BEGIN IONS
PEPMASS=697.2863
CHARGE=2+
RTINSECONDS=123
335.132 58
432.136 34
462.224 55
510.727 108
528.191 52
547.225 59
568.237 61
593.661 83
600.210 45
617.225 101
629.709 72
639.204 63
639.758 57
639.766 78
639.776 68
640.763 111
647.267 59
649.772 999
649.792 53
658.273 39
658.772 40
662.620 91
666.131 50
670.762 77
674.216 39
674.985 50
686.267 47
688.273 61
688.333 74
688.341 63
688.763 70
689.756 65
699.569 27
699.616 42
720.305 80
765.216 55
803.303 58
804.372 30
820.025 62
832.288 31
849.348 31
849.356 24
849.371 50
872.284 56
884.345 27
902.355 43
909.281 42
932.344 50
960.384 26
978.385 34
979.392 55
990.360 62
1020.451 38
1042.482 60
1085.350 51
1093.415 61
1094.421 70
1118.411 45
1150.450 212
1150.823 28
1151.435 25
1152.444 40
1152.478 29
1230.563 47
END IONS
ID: DKGDEEEEGEEK
Probability correct: 0.99
Mods: none
Formula: C54H84N14O29
Explained intensity: 21%
Backbone bonds with an ion: 9 of 11
Source protein: Calnexin (CANX, P27824)
Protein's organism: Homo sapiens
Stretches of unproven order: G9-E10, E11-K12
Fragment matches:
462.224 → y4
528.191 → b5-NH3
639.766 → y11^2
688.273 → prec-H2O^2
688.763 → prec-NH3^2
720.305 → y6
803.303 → b7
849.348 → y7
932.344 → b8
960.384 → y8-H2O
978.385 → y8
1093.415 → y9
1094.421 → y9 isotope
1118.411 → b10
1150.450 → y10

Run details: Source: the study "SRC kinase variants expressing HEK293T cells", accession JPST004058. The biological material was derived from Homo sapiens. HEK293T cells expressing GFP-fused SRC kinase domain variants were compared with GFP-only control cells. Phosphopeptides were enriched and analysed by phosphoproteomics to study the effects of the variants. Recorded for this sample: strain: HEK293T; material: cell lysate; extract: TiO2 phosphopeptide enrichment. Proteolysis: trypsin.